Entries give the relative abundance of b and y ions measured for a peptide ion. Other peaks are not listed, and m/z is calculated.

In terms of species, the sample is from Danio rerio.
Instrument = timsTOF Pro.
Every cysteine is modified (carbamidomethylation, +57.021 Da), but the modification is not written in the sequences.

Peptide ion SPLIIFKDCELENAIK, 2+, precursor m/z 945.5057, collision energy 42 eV
260.197; 271 "y2" / 298.176; 826 "b3" /
331.234; 345 "y3" / 411.260; 913 "b4" /
445.277; 592 "y4" / 524.344; 247 "b5" /
574.320; 123 "y5" / 671.413; 407 "b6" /
687.404; 247 "y6" / 799.508; 358 "b7" /
816.446; 641 "y7" / 914.535; 271 "b8" /
976.477; 111 "y8" / 1074.565; 382 "b9" /
1091.504; 111 "y9" / 1203.608; 111 "b10" /
1219.599; 358 "y10" / 1366.667; 999 "y11" /
1445.734; 234 "b12"

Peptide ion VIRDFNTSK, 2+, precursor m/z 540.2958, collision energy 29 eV
213.160; 239 "b2" / 335.193; 363 "y3" /
369.261; 355 "b3" / 449.235; 264 "y4" /
484.288; 636 "b4" / 596.304; 355 "y5" /
631.356; 487 "b5" / 745.399; 999 "b6" /
846.447; 595 "b7" / 867.432; 446 "y7" /
933.479; 272 "b8" / 980.516; 305 "y8"

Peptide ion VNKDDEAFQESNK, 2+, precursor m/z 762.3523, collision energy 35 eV
261.156; 244 "y2" / 342.214; 569 "b3" /
348.188; 825 "y3" / 457.241; 790 "b4" /
477.230; 999 "y4" / 572.267; 337 "b5" /
605.289; 453 "y5" / 701.310; 604 "b6" /
752.357; 407 "y6" / 772.347; 290 "b7" /
823.394; 511 "y7" / 952.437; 685 "y8" /
1067.464; 244 "y9" / 1176.517; 418 "b10" /
1182.491; 383 "y10"

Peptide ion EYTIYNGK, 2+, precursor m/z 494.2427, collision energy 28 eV
293.113; 125 "b2" / 318.177; 178 "y3" /
394.161; 140 "b3" / 481.241; 999 "y4" /
594.325; 140 "y5" / 695.372; 551 "y6" /
858.436; 58 "y7"

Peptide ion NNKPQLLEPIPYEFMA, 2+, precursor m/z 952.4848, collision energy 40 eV
221.095; 780 "y2" / 357.188; 616 "b3" /
368.164; 725 "y3" / 454.241; 274 "b4" /
497.206; 931 "y4" / 582.299; 999 "b5" /
660.270; 547 "y5" / 695.383; 260 "b6" /
757.323; 698 "y6" / 808.468; 315 "b7" /
937.510; 287 "b8" / 967.459; 150 "y8" /
1096.502; 410 "y9" / 1147.647; 575 "b10"

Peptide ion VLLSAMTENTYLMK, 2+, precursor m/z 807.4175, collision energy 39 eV
213.160; 622 "b2" / 278.153; 742 "y2" /
326.244; 805 "b3" / 391.237; 542 "y3" /
413.276; 440 "b4" / 484.313; 485 "b5" /
554.301; 411 "y4" / 615.353; 559 "b6" /
655.348; 582 "y5" / 716.401; 143 "b7" /
769.391; 588 "y6" / 845.444; 200 "b8" /
898.434; 799 "y7" / 999.482; 999 "y8" /
1060.534; 63 "b10" / 1130.522; 245 "y9" /
1201.559; 325 "y10" / 1288.591; 257 "y11" /
1336.682; 108 "b12" / 1401.675; 342 "y12"

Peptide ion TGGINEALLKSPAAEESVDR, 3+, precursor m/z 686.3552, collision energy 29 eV
290.146; 277 "y2" / 329.182; 309 "b4" /
389.214; 214 "y3" / 403.188; 429 "y7++" /
443.225; 309 "b5" / 476.246; 303 "y4" /
487.233; 345 "y9++" / 499.287; 251 "b10++" /
530.749; 204 "y10++" / 542.803; 146 "b11++" /
572.267; 282 "b6" / 591.330; 293 "b12++" /
594.796; 675 "y11++" / 605.289; 392 "y5" /
626.848; 235 "b13++" / 643.305; 58 "b7" /
651.338; 356 "y12++" / 662.367; 225 "b14++" /
707.880; 330 "y13++" / 726.888; 371 "b15++" /
734.332; 784 "y6" / 743.399; 387 "y14++" /
756.389; 157 "b8" / 791.410; 445 "b16++" /
805.369; 471 "y7" / 807.920; 371 "y15++" /
834.926; 152 "b17++" / 864.942; 999 "y16++" /
869.473; 157 "b9" / 876.406; 141 "y8" /
921.484; 68 "y17++" / 949.995; 403 "y18++" /
973.458; 492 "y9" / 978.505; 298 "y19++" /
997.568; 99 "b10" / 1060.491; 199 "y10" /
1084.600; 131 "b11" / 1188.585; 131 "y11" /
1252.690; 58 "b13"

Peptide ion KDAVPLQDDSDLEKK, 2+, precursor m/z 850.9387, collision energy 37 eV
244.129; 928 "b2" / 275.208; 642 "y2" /
315.166; 767 "b3" / 404.250; 196 "y3" /
414.235; 999 "b4" / 511.287; 678 "b5" /
517.334; 303 "y4" / 624.372; 660 "b6" /
719.393; 518 "y6" / 752.430; 178 "b7" /
834.420; 678 "y7" / 949.447; 321 "y8" /
1287.643; 196 "y11"

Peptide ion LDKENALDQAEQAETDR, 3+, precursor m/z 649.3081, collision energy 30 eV
524.239; 670 "y9++" / 581.752; 549 "y10++" /
614.296; 241 "b11++" / 638.294; 999 "y11++" /
673.813; 790 "y12++" / 678.326; 472 "b12++" /
730.834; 702 "y13++" / 778.365; 505 "b14++" /
795.356; 790 "y14++" / 859.403; 856 "y15++" /
916.917; 99 "y16++"

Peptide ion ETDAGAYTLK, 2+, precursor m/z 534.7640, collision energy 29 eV
260.197; 165 "y2" / 346.124; 353 "b3" /
361.245; 68 "y3" / 524.308; 586 "y4" /
595.345; 218 "y5" / 652.366; 999 "y6" /
708.284; 83 "b7" / 723.404; 398 "y7" /
838.430; 473 "y8" / 939.478; 398 "y9"

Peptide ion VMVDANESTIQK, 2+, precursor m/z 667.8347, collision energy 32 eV
231.116; 700 "b2" / 275.171; 584 "y2" /
330.185; 999 "b3" / 388.255; 130 "y3" /
445.212; 402 "b4" / 489.303; 623 "y4" /
516.249; 143 "b5" / 576.335; 272 "y5" /
630.292; 714 "b6" / 705.378; 272 "y6" /
759.334; 337 "b7" / 819.421; 791 "y7" /
890.458; 597 "y8" / 1005.485; 688 "y9" /
1104.553; 558 "y10"